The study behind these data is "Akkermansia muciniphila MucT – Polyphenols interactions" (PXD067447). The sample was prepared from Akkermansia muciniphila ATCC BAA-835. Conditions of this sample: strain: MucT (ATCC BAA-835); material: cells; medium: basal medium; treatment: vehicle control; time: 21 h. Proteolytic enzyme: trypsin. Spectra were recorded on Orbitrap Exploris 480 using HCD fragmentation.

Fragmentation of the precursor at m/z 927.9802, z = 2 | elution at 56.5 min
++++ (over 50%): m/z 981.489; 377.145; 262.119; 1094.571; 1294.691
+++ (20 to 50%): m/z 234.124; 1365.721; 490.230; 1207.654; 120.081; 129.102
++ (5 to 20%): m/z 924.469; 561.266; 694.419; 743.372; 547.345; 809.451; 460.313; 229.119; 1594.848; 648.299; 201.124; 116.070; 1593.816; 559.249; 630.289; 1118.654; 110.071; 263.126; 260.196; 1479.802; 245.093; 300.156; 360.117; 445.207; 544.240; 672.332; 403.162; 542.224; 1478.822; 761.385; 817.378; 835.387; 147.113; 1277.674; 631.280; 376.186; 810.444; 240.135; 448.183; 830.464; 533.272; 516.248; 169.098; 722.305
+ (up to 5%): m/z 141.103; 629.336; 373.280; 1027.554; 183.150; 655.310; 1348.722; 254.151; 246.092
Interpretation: NFDLASLLGDDFSSLLK [0.99]
Modified residues: none
Elemental formula: C84H131N19O28
Mass error: +2.6 ppm
Bonds covered: 15 of 16
Protein's organism: Akkermansia muciniphila
Observed mass: 1853.946 Da
Fragment ions: 120.081 F immonium; 129.102 y1-H2O+; 147.113 y1+; 201.124 int. SL; 229.119 int. DL; 234.124 a2+; 245.093 b2-NH3+; 260.196 y2+; 262.119 b2+; 300.156 int. DLA; 360.117 b3-NH3+; 373.280 y3+; 376.186 int. FDL; 377.145 b3+; 460.313 y4+; 490.230 b4+; 533.272 a5+; 544.240 b5-NH3+; 547.345 y5+; 561.266 b5+; 630.289 b6-H2O+; 631.280 b6-NH3+; 648.299 b6+; 694.419 y6+; 743.372 b7-H2O+; 761.385 b7+; 809.451 y7+; 924.469 y8+; 981.489 y9+; 1094.571 y10+; 1207.654 y11+; 1277.674 y12-NH3+; 1294.691 y12+; 1365.721 y13+; 1478.822 y14+; 1593.816 y15+